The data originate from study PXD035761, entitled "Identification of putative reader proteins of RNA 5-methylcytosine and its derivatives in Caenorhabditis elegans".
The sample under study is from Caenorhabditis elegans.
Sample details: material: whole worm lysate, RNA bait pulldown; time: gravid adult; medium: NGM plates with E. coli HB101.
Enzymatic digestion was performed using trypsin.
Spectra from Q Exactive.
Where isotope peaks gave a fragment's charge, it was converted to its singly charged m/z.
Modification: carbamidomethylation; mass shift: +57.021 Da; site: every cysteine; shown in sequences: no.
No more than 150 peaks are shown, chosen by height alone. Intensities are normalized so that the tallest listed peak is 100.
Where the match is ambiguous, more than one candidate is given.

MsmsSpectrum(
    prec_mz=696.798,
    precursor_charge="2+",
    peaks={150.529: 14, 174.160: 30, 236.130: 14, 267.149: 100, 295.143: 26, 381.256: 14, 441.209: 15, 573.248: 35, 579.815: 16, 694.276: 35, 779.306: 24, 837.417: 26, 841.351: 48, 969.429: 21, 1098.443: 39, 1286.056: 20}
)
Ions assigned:
694.276	y5
841.351	y6
1098.443	y8
295.143	b2
267.149	a2
Likeliest peptide: FFEQFCEETR
Chance of being right: 90%
Modified residues: only the fixed ones
Elemental formula: C62H85N15O20S
Share of listed intensity explained: 52%
Protein: Septin (unc-59, Q9U334)
Protein positions: 137-146
Protein's organism: Caenorhabditis elegans
Neutral mass: 1391.581 Da